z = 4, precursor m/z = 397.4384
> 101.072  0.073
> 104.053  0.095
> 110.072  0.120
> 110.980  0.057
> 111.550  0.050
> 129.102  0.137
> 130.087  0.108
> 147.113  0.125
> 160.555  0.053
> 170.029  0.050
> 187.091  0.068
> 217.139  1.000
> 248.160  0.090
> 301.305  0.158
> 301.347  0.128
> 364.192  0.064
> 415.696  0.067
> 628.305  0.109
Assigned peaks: y1-H2O = 129.102 | y1 = 147.113 | Imm-H = 110.072 | y5 = 628.305 | y1-NH3 = 130.087 | y2 = 248.160 | Imm-Q = 101.072 | y7^2 = 415.696 | y6^2 = 364.192
Shortlist:
- NRTQEQCVHNETK: highly likely, 90%
Calculated monoisotopic mass: 1585.7267 Da; Precursor error: -1.4 ppm; Matched intensity: 35%; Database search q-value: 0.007; Neutral mass: 1585.724 Da

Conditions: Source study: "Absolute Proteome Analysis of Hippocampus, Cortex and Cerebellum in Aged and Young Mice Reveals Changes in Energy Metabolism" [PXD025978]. The sample was prepared from Mus musculus. Sample conditions: strain: C57BL/10J; extract: SDS lysate, MED FASP LysC and trypsin digest. enzyme=trypsin. Instrument used: Q Exactive HF. Fragmentation used: HCD.